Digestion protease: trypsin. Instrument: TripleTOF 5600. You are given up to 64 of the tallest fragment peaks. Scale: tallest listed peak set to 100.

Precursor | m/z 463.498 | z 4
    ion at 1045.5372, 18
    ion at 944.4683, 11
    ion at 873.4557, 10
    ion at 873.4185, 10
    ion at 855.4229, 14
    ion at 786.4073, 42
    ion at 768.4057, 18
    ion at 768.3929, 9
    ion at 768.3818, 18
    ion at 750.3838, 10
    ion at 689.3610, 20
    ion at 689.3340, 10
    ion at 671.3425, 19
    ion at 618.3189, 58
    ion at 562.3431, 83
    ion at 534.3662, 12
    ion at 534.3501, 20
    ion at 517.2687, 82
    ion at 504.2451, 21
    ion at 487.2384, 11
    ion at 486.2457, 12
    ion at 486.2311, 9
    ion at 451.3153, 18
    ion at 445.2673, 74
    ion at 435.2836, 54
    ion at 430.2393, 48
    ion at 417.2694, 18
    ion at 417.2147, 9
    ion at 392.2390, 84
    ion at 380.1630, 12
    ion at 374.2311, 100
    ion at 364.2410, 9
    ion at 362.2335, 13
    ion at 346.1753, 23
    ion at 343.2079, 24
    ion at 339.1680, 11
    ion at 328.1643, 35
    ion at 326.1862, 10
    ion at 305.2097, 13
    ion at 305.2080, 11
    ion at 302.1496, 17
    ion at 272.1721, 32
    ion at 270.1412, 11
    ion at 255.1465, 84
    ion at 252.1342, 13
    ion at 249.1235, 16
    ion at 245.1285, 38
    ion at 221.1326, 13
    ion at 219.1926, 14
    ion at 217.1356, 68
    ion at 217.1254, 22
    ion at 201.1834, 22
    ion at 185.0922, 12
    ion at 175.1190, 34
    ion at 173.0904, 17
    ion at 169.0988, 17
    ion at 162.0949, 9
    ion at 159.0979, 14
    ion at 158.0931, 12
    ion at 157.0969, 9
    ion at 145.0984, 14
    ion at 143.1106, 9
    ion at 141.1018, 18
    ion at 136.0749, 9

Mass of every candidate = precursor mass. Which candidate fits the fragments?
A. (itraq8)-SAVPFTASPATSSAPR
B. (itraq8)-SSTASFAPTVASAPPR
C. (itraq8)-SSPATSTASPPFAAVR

A; (itraq8)-SAVPFTASPATSSAPR. Matched b and y ions per candidate: 13 for A, 3 for B and 2 for C.

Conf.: 99%
Marked peaks: 175.1190 = y1, 272.1721 = y2, 343.2079 = y3, 430.2393 = y4, 517.2687 = y5, 618.3189 = y6, 689.3610 = y7, 786.4073 = y8, 873.4557 = y9, 944.4683 = y10, 1045.5372 = y11, 392.2390 = b1, 562.3431 = b3, 158.0931 = y1-17, 255.1465 = y2-17, 326.1862 = y3-17, 671.3425 = y7-18, 768.4057 = y8-18, 855.4229 = y9-18, 445.2673 = b2-18, 435.2836 = a2, 534.3501 = a3, 145.0984 = int. TA-28, 157.0969 = int. SP-28, 173.0904 = int. TA, 185.0922 = int. SP, 245.1285 = int. PF, 249.1235 = int. FT, 328.1643 = int. PFT-18, 346.1753 = int. PFT, 417.2147 = int. PFTA, 504.2451 = int. PFTAS, 305.2097 = cleaved tag